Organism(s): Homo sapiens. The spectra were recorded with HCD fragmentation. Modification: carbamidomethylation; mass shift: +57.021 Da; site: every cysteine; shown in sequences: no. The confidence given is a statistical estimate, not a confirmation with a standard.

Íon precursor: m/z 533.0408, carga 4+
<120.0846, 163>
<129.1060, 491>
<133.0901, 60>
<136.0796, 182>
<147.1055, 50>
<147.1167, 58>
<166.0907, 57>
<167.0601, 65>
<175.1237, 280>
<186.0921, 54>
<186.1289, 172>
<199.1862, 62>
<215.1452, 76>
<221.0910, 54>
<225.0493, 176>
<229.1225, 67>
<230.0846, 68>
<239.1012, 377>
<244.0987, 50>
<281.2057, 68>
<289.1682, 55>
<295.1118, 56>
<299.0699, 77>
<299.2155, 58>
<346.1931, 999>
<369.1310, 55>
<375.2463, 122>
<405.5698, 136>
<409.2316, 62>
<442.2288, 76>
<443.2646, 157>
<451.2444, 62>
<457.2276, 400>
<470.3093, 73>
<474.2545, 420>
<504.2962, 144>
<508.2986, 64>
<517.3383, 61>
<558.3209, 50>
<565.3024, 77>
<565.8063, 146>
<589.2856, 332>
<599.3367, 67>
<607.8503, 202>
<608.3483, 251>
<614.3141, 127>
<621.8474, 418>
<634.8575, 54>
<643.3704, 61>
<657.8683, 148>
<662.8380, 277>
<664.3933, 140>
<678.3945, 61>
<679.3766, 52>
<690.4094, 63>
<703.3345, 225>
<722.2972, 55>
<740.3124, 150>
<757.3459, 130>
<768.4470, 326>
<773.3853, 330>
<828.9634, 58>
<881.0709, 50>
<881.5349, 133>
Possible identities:
- (+43.01)-VGVFKNGRVEIIANDQGNR	60%
Neutral mass: 2128.134 Da
Assignments: b10^2 (565.30); b11^2 (621.85); b12^2 (678.39)